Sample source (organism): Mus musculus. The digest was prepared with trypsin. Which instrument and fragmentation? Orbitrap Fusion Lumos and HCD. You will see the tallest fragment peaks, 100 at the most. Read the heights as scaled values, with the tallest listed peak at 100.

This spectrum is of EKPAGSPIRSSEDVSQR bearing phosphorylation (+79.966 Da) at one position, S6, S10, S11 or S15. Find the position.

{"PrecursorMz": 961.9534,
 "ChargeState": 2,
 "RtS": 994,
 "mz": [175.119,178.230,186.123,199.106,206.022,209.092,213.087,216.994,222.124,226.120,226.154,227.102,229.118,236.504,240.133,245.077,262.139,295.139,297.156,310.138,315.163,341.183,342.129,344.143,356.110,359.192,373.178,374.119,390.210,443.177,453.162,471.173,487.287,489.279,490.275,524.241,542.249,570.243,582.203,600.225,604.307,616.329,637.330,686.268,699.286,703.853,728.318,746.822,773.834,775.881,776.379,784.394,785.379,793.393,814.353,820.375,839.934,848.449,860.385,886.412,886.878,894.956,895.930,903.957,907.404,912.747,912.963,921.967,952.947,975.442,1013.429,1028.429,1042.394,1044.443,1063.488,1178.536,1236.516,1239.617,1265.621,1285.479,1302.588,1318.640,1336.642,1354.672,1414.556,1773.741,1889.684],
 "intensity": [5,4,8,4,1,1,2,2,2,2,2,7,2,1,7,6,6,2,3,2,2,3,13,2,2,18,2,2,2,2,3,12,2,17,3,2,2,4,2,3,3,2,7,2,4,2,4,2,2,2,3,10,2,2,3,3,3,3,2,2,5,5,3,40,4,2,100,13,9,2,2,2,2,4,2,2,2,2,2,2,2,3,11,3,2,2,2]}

The position is S6, as in EKPAGS[Phospho]PIRSSEDVSQR. The ion evidence from y11++ at 637.330, b8 at 860.385 and y8 at 907.404 matches a modified S6 and not a modification on S10. A modification at S6 accounts for y11++ at 637.330, y7 at 820.375 and y8 at 907.404, whereas one at S11 does not. Looking at y4 at 489.279, y11++ at 637.330 and y8 at 907.404, the match is with S6, not with S15.

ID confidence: confident
Assignments:
y1 175.119
int. PAG 226.120
int. KP 226.154
b2-H2O 240.133
int. ED 245.077
int. EDV 344.143
y3-NH3 373.178
y3 390.210
y4 489.279
y5 604.307
y11++ 637.330
y15-H3PO4++ 784.394
y7 820.375
y16-H3PO4++ 848.449
b8 860.385
y8 907.404
precursor-H3PO4++ 912.963
precursor-H2O++ 952.947
b12-NH3 1302.588
b13-H3PO4 1336.642